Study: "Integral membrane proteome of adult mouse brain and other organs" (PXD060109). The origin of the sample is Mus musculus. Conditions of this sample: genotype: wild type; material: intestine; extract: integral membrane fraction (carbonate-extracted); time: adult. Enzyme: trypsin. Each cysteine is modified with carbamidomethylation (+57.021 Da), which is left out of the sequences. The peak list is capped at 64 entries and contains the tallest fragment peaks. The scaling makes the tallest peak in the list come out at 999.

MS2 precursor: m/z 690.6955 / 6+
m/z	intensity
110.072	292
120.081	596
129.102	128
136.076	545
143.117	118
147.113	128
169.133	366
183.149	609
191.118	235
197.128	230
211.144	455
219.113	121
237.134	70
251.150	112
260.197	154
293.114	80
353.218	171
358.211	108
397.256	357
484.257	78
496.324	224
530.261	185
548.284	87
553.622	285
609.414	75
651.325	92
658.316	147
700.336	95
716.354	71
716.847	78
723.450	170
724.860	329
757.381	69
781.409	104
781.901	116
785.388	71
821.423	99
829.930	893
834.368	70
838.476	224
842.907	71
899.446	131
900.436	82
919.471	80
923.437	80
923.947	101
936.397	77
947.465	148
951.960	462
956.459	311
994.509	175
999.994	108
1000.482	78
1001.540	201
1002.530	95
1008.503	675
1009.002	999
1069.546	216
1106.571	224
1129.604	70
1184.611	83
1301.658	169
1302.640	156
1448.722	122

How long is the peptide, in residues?
The peptide is 38 residues long.

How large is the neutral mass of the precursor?
The expression (m/z − 1.00728) × 6 evaluates to 4138.129 Da.

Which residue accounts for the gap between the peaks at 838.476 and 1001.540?
The peaks are 163.064 apart, matching tyrosine (Y) with residue mass 163.063.

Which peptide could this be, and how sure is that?
AFITHGGTNGIYEAIYHGIPVVGIPLFGDQYDNIVHLK
Confidence: 99%

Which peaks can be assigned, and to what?
1009.002 b19^2 M+1 | 829.930 y14^2 | 1008.503 b19^2 | 183.149 internal IP-CO | 120.081 Imm-F | 136.076 Imm-Y | 951.960 b18^2 | 211.144 internal IP | 169.133 internal PV-CO | 397.256 y3 | 724.860 y12^2 | 956.459 b10 | 110.072 Imm-H | 553.622 y14^3 | 191.118 a2 | 197.128 internal PV | 838.476 y7 | 496.324 y4 | 1106.571 b21^2 | 1069.546 b11 | 1001.540 y8 | 530.261 internal PLFGD | 353.218 internal PVVG | 723.450 y6 | 1301.658 y11 | 260.197 y2 | 658.316 internal PLFGDQ | 899.446 b9 | 129.102 y1-H2O | 147.113 y1 | 1448.722 y12 | 219.113 b2 | 251.150 internal HL | 999.994 b19-NH3^2 | 358.211 internal PLF | 781.409 y13^2 | 923.947 b17^2 M+1 | 821.423 y14-NH3^2 | 651.325 y11^2 | 1184.611 b23^2 | 293.114 internal YE | 923.437 b17^2 | 716.847 b14^2 | 609.414 y5 | 716.354 y12-NH3^2 | 785.388 b8 | 1129.604 y9 | 237.134 internal VH

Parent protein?
UDP-glucuronosyltransferase (Ugt2b34, Q8K154), residues 373 to 410.

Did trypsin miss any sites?
Zero missed sites.

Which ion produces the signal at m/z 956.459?
You are looking at b10 at m/z 956.459, which corresponds to the first 10 residues (AFITHGGTNG), charge 1+.

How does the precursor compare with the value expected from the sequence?
theoretical_mz=690.6959; error=-0.6 ppm.